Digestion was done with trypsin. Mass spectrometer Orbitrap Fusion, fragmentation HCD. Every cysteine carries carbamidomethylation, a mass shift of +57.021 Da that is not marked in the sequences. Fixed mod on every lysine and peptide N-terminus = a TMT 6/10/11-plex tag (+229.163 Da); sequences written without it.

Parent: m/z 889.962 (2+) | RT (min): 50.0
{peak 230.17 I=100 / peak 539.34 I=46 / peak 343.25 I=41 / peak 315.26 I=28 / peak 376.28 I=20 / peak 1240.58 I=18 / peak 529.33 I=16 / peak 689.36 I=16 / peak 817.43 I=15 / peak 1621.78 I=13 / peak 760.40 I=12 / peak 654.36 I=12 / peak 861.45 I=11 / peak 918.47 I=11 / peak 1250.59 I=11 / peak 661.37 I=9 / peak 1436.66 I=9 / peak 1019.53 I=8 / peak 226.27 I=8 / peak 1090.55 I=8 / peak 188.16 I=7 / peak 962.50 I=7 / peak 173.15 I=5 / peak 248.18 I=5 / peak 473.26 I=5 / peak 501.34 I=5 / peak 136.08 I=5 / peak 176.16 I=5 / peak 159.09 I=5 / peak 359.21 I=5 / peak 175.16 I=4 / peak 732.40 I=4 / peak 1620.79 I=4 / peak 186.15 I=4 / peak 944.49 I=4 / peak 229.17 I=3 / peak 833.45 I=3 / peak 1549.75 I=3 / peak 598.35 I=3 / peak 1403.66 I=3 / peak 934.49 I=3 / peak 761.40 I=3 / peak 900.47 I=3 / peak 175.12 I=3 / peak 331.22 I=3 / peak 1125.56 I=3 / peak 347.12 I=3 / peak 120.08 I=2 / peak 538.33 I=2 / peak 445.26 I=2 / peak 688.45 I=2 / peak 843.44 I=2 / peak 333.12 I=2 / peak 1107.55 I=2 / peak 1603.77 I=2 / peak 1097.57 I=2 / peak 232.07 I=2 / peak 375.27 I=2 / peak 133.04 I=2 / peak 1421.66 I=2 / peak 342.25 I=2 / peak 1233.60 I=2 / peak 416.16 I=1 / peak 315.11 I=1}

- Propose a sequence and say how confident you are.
  LWCATTYDYK
ID confidence: confident

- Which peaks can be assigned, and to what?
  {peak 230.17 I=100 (tag ion) / peak 539.34 I=46 (y2+) / peak 343.25 I=41 (b1+) / peak 315.26 I=28 (a1+) / peak 376.28 I=20 (y1+) / peak 1240.58 I=18 (b8+) / peak 529.33 I=16 (b2+) / peak 689.36 I=16 (b3+) / peak 817.43 I=15 (y4+) / peak 1621.78 I=13 (unknown) / peak 760.40 I=12 (b4+) / peak 654.36 I=12 (y3+) / peak 861.45 I=11 (b5+) / peak 918.47 I=11 (y5+) / peak 1250.59 I=11 (y8+) / peak 661.37 I=9 (a3+) / peak 1436.66 I=9 (y9+) / peak 1019.53 I=8 (y6+) / peak 226.27 I=8 (unknown) / peak 1090.55 I=8 (y7+) / peak 188.16 I=7 (unknown) / peak 962.50 I=7 (b6+) / peak 173.15 I=5 (unknown) / peak 248.18 I=5 (unknown) / peak 473.26 I=5 (unknown) / peak 501.34 I=5 (a2+) / peak 136.08 I=5 (imm. Y) / peak 176.16 I=5 (unknown) / peak 159.09 I=5 (imm. W) / peak 359.21 I=5 (unknown) / peak 175.16 I=4 (unknown) / peak 732.40 I=4 (a4+) / peak 1620.79 I=4 (unknown) / peak 186.15 I=4 (unknown) / peak 944.49 I=4 (b6-H2O+) / peak 229.17 I=3 (unknown) / peak 833.45 I=3 (a5+) / peak 1549.75 I=3 (unknown) / peak 598.35 I=3 (unknown) / peak 1403.66 I=3 (b9+) / peak 934.49 I=3 (unknown) / peak 761.40 I=3 (unknown) / peak 900.47 I=3 (unknown) / peak 175.12 I=3 (unknown) / peak 331.22 I=3 (unknown) / peak 1125.56 I=3 (b7+) / peak 347.12 I=3 (WC internal) / peak 120.08 I=2 (unknown) / peak 538.33 I=2 (unknown) / peak 445.26 I=2 (unknown) / peak 688.45 I=2 (unknown) / peak 843.44 I=2 (b5-H2O+) / peak 333.12 I=2 (CAT internal) / peak 1107.55 I=2 (b7-H2O+) / peak 1603.77 I=2 (unknown) / peak 1097.57 I=2 (a7+) / peak 232.07 I=2 (CA internal) / peak 375.27 I=2 (unknown) / peak 133.04 I=2 (imm. C(cam)) / peak 1421.66 I=2 (unknown) / peak 342.25 I=2 (unknown) / peak 1233.60 I=2 (unknown) / peak 416.16 I=1 (unknown) / peak 315.11 I=1 (CAT-H2O internal)}

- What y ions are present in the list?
  y1, y2, y3, y4, y5, y6, y7, y8 and y9.